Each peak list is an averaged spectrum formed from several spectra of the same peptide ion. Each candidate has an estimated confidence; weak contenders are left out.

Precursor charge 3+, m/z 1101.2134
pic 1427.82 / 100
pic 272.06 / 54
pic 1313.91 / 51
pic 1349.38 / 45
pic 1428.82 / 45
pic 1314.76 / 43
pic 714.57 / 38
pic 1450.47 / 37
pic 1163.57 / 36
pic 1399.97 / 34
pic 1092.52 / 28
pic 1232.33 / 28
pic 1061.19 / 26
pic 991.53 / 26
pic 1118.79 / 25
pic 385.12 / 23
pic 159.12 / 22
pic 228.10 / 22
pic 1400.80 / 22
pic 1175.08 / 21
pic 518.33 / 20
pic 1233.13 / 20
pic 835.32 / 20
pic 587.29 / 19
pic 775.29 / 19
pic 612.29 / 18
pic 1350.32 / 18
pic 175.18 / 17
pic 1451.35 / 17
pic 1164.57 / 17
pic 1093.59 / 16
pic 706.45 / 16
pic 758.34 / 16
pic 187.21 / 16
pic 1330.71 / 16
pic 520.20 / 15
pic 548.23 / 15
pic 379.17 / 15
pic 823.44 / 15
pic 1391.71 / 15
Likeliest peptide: SALMTTAYNLDNSGETIKDLATGVESTPFVR
Match confidence: firm
Other possibilities: none found
Elemental formula: C142H229N37O51S; Bonds covered: 16 of 30; Order not fixed by the main ion series: S1-A2, D11-K18, D19-L20, G23-E25, S26-T27, P28-V30
Identified fragments:
pic 1427.82 / 100 = ?
pic 272.06 / 54 = b3
pic 1313.91 / 51 = y24 2+
pic 1349.38 / 45 = y25 2+
pic 1428.82 / 45 = ?
pic 1314.76 / 43 = ?
pic 714.57 / 38 = ?
pic 1450.47 / 37 = y27 2+
pic 1163.57 / 36 = y11
pic 1399.97 / 34 = y26 2+
pic 1092.52 / 28 = y10
pic 1232.33 / 28 = y23 2+
pic 1061.19 / 26 = y20 2+ or b20-H2O 2+
pic 991.53 / 26 = y9
pic 1118.79 / 25 = y21 2+
pic 385.12 / 23 = b4-H2O
pic 159.12 / 22 = b2
pic 228.10 / 22 = ?
pic 1400.80 / 22 = ?
pic 1175.08 / 21 = y22 2+
pic 518.33 / 20 = y4
pic 1233.13 / 20 = ?
pic 835.32 / 20 = y7 or b16 2+
pic 587.29 / 19 = b6-H2O
pic 775.29 / 19 = ?
pic 612.29 / 18 = ?
pic 1350.32 / 18 = ?
pic 175.18 / 17 = y1
pic 1451.35 / 17 = ?
pic 1164.57 / 17 = y11 M+1
pic 1093.59 / 16 = y10 M+1
pic 706.45 / 16 = y6
pic 758.34 / 16 = ?
pic 187.21 / 16 = ?
pic 1330.71 / 16 = ?
pic 520.20 / 15 = ?
pic 548.23 / 15 = ?
pic 379.17 / 15 = ?
pic 823.44 / 15 = ?
pic 1391.71 / 15 = y13

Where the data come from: The specimen is from Zea mays. Fragmentation used: HCD. MS2 resolution: low (0.5 m/z tolerance).